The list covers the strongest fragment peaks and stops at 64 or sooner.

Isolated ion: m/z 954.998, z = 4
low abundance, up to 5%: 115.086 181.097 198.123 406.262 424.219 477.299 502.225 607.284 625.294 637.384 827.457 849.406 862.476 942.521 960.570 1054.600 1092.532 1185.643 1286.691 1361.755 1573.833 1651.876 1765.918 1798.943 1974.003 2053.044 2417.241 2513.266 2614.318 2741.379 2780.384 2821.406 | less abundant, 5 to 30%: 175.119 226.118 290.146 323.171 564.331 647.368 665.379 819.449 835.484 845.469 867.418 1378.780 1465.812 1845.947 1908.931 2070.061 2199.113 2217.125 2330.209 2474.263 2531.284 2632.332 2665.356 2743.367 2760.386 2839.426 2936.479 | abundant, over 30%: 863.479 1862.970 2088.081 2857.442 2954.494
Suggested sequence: [TMTpro]-TASTPTPPQTGGSLEPQPNGESPQVAVIIRPDDR 0.99
Modifications: a TMTpro tag on the N-terminus
Theoretical neutral mass: 3815.9614 Da
Intensity explained: 90%
Bond coverage: 23 of 33
Neutral mass: 3815.963 Da
Order not shown by the fragments: P5-T6, P16-Q17, G20-E21, P23-V25, A26-R30, P31-D32
Annotated peaks: y1 175.119, int PQ-CO 198.123, int PQ 226.118, y2 290.146, int PPQ 323.171, b1 406.262, int TPPQ 424.219, b2 477.299, y4 502.225, b3 564.331, a4 637.384, b4-H2O 647.368, b4 665.379, a6 835.484, b6-H2O 845.469, b6 863.479, b7-H2O 942.521, y9 1054.600, b9 1185.643, b10 1286.691, y12-NH3 1361.755, y12 1378.780, y13 1465.812, y15 1651.876, y16 1765.918, y17-NH3 1845.947, y17 1862.970, y18-NH3 1974.003, y19-H2O 2070.061, y19 2088.081, y20-H2O 2199.113, y20 2217.125, y21 2330.209, y22 2417.241, y23 2474.263, y24-H2O 2513.266, y24 2531.284, y25-H2O 2614.318, y25 2632.332, y26-NH3 2743.367, y26 2760.386, y27-H2O 2839.426, y27 2857.442, y28-H2O 2936.479, y28 2954.494

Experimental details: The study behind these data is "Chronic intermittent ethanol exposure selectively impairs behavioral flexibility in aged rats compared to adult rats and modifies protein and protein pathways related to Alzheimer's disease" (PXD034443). Species of origin: Rattus norvegicus. The sample: material: hippocampus; time: young adult (8 weeks old at start); tmt mix: ethanol gavage and water gavage rats; fraction: 16. The peptides result from digestion with trypsin. Measured on Q Exactive HF.